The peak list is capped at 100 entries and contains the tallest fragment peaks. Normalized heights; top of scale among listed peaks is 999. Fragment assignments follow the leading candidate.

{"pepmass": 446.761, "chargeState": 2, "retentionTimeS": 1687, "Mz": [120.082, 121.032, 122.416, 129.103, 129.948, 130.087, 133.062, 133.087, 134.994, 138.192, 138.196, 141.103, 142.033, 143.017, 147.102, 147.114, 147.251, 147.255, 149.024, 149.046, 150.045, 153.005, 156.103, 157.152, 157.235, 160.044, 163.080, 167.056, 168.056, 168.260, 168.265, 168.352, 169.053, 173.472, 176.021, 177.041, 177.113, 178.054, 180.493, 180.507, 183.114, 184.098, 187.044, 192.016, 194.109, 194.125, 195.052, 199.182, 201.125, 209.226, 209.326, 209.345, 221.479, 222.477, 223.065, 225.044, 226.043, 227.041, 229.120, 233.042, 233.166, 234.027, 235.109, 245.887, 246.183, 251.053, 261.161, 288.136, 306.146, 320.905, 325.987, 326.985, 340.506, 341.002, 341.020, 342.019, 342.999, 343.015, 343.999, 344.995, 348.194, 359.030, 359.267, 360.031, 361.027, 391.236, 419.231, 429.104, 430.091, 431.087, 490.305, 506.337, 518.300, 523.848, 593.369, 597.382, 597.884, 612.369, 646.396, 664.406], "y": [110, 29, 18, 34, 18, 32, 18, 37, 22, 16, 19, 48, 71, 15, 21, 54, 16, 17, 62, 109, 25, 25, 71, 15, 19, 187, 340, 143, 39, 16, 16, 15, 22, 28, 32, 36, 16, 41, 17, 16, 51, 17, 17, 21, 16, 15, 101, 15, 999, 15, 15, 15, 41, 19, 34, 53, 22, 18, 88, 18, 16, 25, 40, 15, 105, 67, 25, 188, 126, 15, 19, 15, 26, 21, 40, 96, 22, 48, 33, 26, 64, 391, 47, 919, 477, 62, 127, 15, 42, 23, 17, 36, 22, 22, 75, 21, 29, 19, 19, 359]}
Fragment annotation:
* 147.114 = y1
* 246.183 = y2
* 359.267 = y3
* 506.337 = y4
* 593.369 = y5
* 664.406 = y6
* 229.120 = b2
* 129.103 = y1-H2O
* 130.087 = y1-NH3
* 646.396 = y6-H2O
* 201.125 = a2
* 288.136 = internal ASF-H2O
* 306.146 = internal ASF
* 348.194 = internal SFL
* 419.231 = internal IASF
* 120.082 = immonium F
First choice: DIASFLVK [probable]
Mods: none; Formula: C42H69N9O12; Calculated monoisotopic mass: 891.5066 Da; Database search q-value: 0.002; From protein: Small ribosomal subunit protein uS4 (rpsD, A0A2C9CID0); Position in protein: 156-163; Organism: Kuenenia stuttgartiensis; Observed mass: 891.507 Da; Cleavage: one end was not made by the enzyme; Order not shown by the fragments: D1-I2

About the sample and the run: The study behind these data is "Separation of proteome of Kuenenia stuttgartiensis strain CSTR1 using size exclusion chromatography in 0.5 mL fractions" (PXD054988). Sample source (organism): Candidatus Kuenenia stuttgartensis. Conditions of this sample: run type: fraction series; strain: CSTR1; material: cell extract; extract: size exclusion fraction F4 (0.5 mL); fraction: F4. Proteins were subjected to digestion with trypsin. Spectra were recorded on Orbitrap Fusion using HCD fragmentation.